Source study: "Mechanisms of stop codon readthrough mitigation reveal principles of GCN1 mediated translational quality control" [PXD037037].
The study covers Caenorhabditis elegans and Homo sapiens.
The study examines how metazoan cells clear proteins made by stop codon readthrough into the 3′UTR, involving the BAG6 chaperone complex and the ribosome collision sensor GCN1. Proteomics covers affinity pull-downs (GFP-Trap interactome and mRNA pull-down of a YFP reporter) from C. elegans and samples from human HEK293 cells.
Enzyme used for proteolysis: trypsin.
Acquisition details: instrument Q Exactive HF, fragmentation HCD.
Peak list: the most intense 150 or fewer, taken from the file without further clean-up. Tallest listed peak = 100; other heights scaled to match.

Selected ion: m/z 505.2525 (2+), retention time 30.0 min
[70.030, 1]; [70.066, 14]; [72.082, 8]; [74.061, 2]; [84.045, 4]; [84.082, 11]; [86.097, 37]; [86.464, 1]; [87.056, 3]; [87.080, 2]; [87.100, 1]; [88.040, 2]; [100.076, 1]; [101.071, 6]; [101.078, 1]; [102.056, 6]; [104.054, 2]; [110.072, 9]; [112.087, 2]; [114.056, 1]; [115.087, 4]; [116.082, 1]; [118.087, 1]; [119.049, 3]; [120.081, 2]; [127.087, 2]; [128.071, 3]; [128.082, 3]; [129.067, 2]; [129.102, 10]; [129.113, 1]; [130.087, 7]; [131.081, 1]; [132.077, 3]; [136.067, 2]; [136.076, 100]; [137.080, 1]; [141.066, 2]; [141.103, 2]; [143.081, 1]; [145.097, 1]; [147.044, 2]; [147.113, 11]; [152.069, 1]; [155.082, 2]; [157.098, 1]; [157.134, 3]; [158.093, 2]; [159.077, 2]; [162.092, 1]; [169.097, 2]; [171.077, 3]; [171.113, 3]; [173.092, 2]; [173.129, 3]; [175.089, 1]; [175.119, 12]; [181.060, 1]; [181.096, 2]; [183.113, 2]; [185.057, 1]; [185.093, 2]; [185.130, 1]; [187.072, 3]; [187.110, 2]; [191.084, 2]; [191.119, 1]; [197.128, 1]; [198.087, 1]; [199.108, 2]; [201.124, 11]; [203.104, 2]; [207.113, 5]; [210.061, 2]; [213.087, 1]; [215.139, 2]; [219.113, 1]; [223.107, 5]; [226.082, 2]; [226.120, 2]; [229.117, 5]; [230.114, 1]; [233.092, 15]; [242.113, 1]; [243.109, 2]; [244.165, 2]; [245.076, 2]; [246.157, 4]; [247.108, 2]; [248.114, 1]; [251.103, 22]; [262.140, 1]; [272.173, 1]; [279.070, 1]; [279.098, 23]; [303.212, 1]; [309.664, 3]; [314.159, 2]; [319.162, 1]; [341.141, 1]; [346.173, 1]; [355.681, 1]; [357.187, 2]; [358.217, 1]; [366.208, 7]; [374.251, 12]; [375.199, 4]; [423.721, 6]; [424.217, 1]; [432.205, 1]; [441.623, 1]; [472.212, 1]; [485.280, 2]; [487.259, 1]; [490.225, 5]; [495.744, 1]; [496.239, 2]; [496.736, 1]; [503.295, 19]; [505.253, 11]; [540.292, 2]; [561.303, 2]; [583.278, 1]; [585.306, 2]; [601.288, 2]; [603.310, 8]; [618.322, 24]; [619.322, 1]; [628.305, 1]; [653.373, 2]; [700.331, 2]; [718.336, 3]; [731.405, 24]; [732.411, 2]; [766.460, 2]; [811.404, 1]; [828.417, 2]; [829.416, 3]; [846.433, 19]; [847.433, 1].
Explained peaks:
y1+: 147.113
y2+: 303.212
y3+: 374.251
y4+: 503.295
y5+: 618.322
y5++: 309.664
y6+: 731.405
y6++: 366.208
y7+: 846.433
y7++: 423.721
b2+: 279.098
y1-H2O+: 129.102
y1-NH3+: 130.087
y4-H2O+: 485.280
y7-H2O+: 828.417
a2+: 251.103
precursor++: 505.253
DL-CO internal: 201.124
DL internal: 229.117
DE internal: 245.076
EAR internal: 357.187
DEAR internal: 472.212
imm. E-H2O: 84.045
imm. K-NH3: 84.082
imm. L/I: 86.097
imm. D: 88.040
imm. E: 102.056
imm. R-NH3: 112.087
imm. R: 129.113
imm. Y: 136.076
imm. Y M+1: 137.080
y5+ M+1: 619.322
y6+ M+1: 732.411
y7+ M+1: 847.433
Proposed sequence: YDLDEARK
Posterior probability: 99%
Modified residues: none | Explained intensity: 60% | Cleavages seen: 7 of 7 | Residues whose order the peaks leave open: none